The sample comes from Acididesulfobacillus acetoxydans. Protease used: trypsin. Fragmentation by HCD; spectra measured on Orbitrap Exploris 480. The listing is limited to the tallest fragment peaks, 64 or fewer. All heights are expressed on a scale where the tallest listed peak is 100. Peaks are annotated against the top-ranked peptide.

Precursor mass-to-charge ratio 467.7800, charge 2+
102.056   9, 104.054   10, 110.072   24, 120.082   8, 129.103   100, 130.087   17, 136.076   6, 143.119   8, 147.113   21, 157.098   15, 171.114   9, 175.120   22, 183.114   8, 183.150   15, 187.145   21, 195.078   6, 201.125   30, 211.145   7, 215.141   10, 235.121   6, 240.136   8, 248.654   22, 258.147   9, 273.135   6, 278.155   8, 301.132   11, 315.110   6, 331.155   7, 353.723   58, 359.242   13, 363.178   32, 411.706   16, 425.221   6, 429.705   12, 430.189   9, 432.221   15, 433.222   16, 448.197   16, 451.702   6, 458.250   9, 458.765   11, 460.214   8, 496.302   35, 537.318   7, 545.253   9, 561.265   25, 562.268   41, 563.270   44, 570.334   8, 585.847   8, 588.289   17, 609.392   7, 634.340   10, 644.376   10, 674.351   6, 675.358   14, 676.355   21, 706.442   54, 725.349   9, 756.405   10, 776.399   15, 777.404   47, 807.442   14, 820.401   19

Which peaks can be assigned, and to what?
102.056: a1 | 110.072: imm H | 175.120: y1 | 201.125: a2 | 248.654: y4++ | 353.723: y6++ | 359.242: y3 | 496.302: y4 | 609.392: y5 | 706.442: y6

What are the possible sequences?
EVPIHAIR [confident]
Probably mixed in: GVTLEGREA (2+, m/z 466.25): 157.098: b2 | 258.147: b3 | 432.221: y4 | 561.265: y5 | 674.351: y6